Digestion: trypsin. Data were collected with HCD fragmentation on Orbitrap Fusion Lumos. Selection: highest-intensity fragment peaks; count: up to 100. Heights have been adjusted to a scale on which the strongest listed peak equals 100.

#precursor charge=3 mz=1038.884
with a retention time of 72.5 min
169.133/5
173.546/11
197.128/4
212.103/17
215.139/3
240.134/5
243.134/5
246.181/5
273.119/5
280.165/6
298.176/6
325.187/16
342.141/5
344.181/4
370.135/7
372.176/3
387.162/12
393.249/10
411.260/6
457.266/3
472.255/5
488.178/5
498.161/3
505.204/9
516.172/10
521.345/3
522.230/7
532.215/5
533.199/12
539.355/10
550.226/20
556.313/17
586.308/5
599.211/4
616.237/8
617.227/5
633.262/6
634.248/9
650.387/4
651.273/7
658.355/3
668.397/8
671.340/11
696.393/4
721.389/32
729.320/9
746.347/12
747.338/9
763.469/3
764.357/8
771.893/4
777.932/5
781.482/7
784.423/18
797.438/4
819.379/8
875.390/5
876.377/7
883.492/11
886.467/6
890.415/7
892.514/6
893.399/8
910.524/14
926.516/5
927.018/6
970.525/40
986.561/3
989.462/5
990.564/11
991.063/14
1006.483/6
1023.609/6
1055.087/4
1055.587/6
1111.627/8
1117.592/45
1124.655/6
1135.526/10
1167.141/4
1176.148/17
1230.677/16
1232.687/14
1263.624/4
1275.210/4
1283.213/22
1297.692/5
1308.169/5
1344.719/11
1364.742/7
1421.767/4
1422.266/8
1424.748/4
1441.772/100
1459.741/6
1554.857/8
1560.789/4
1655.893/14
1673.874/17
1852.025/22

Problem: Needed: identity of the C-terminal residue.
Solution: Lysine [K].

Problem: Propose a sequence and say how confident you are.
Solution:
1. TGNNYTIELEKPVTLPNLFSVIDYFVK, high, 99%

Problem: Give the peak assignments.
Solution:
246.181 y2
393.249 y3
197.128 y3²⁺
556.313 y4
671.340 y5
784.423 y6
883.492 y7
970.525 y8
1117.592 y9
1230.677 y10
1344.719 y11
1441.772 y12
721.389 y12²⁺
1554.857 y13
777.932 y13²⁺
1655.893 y14
1852.025 y16
926.516 y16²⁺
990.564 y17²⁺
1055.087 y18²⁺
1111.627 y19²⁺
1176.148 y20²⁺
1232.687 y21²⁺
1283.213 y22²⁺
1364.742 y23²⁺
1421.767 y24²⁺
273.119 b3
387.162 b4
550.226 b5
651.273 b6
764.357 b7
893.399 b8
1006.483 b9
1135.526 b10
1263.624 b11
1459.741 b13
1560.789 b14
1673.874 b15
1424.748 y12-NH3
1167.141 y20-H2O²⁺
370.135 b4-NH3
532.215 b5-H2O
533.199 b5-NH3
633.262 b6-H2O
634.248 b6-NH3
746.347 b7-H2O
747.338 b7-NH3
875.390 b8-H2O
876.377 b8-NH3
989.462 b9-NH3
771.893 b14-H2O²⁺
522.230 a5
212.103 PN internal
215.139 TI internal
243.134 IE internal
280.165 PVT-H2O internal
298.176 PVT internal
325.187 LPN internal
344.181 TIE internal
372.176 ELE internal
411.260 PVTL internal
457.266 TIEL internal
472.255 PNLF internal
658.355 PNLFSV internal
927.018 y16²⁺+i
991.063 y17²⁺+i
1055.587 y18²⁺+i
1422.266 y24²⁺+i

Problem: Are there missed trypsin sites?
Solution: Zero.